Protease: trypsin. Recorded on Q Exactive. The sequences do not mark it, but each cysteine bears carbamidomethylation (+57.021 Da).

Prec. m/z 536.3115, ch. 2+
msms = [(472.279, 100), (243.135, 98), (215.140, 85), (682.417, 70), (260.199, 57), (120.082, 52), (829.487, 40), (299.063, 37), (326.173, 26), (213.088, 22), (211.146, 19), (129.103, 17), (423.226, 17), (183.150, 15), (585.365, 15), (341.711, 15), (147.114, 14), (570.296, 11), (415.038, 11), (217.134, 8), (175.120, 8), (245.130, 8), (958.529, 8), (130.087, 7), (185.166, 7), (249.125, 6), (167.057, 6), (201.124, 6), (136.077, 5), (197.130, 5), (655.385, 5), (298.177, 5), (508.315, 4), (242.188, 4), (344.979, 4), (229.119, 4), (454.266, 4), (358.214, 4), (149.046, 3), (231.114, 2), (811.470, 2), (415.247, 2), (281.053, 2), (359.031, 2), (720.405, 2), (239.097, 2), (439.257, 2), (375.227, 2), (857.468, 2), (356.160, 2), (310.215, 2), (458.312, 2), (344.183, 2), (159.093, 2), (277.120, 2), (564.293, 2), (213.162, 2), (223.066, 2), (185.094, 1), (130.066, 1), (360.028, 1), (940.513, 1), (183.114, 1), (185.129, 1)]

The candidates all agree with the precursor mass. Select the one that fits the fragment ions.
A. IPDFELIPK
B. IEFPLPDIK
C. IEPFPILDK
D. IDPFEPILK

B: IEFPLPDIK.

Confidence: secure, 99%
Fragment ions: y_1+ +K at 147.11 | y_2+ +I at 260.20 | y_3+ +D at 375.23 | y_4+ +P at 472.28 | y_5+ +L at 585.37 | y_6+ +P at 682.42 | y_6++ at 341.71 | y_7+ +F at 829.49 | y_7++ at 415.25 | y_8+ +E at 958.53 | b_2+ +IE at 243.14 | y_1-H2O+ at 129.10 | y_1-NH3+ at 130.09 | y_2-H2O+ at 242.19 | y_4-H2O+ at 454.27 | y_7-H2O+ at 811.47 | y_8-H2O+ at 940.51 | a_2+ at 215.14 | int. PL-CO at 183.15 | int. PD-CO at 185.09 | int. DI-CO at 201.12 | int. PL at 211.15 | int. PD at 213.09 | int. FP-CO at 217.13 | int. DI at 229.12 | int. FP at 245.13 | int. EF-CO at 249.13 | int. EF at 277.12 | int. LPD at 326.17 | int. FPL at 358.21 | int. PLPD at 423.23 | int. LPDI at 439.26 | F immonium at 120.08